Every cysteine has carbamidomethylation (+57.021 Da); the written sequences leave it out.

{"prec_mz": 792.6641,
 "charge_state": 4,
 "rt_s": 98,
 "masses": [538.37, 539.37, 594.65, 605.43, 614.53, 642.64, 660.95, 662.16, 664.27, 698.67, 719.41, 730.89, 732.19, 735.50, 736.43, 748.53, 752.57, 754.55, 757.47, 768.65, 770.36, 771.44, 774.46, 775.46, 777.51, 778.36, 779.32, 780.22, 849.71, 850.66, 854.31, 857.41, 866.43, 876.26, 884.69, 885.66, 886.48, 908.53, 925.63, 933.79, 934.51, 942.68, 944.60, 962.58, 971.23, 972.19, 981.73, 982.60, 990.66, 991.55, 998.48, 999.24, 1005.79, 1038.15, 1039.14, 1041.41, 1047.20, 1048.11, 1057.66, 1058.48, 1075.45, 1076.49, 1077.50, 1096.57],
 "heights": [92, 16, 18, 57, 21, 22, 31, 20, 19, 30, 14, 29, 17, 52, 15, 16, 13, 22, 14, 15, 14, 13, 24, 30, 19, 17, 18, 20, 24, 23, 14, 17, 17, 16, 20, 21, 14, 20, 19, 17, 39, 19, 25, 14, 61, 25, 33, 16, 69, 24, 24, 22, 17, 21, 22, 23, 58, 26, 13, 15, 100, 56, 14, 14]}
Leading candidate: TLHLQDYGLSVGNAANLVILPAENGFDAVR 90%
Elemental formula: C141H223N39O44 | Error: -4.4 ppm | Intensity explained: 39% | Bond coverage: 9 of 29 | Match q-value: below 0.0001 | Order taken from the database: T1-L9, S10-V11, A15-L17, V18-I19, P21-N24, G25-R30
Peak assignments: 538.37 [y10^2+]; 614.53 [b11^2+]; 664.27 [y6]; 735.50 [b14^2+]; 884.69 [b17^2+]; 885.66 [y17^2+]; 942.68 [y18^2+]; 971.23 [y19^2+]; 981.73 [b19-H2O^2+]; 990.66 [b19^2+]; 1041.41 [b9]; 1047.20 [b20^2+]; 1075.45 [y10]; 1076.49 [y10 isotope]

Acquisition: The digesting enzyme was trypsin. Analysis was carried out on LTQ Orbitrap Velos. Low-resolution MS/MS; allow 0.5 m/z on fragment masses.